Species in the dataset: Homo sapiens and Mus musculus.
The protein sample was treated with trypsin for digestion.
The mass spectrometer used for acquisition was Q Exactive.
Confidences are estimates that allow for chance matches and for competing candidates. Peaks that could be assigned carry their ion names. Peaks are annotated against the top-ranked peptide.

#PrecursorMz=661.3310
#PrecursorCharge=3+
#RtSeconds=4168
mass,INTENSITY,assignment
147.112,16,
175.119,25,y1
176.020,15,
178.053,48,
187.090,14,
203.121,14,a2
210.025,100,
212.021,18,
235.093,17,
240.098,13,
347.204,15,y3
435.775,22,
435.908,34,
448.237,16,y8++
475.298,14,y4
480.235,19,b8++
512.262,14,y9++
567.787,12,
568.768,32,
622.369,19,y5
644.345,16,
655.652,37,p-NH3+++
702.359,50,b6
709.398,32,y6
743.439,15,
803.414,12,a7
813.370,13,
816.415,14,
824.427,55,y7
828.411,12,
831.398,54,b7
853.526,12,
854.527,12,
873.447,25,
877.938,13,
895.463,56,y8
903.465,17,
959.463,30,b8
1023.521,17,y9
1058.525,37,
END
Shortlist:
- MVRESVEQQADSFKATR, probability 0.99
Molecular formula: C82H136N26O29S
Calculated mass: 1980.9687 Da
Precursor mass error: +1.2 ppm
Explained intensity: 47%
Bonds covered: 10 of 16
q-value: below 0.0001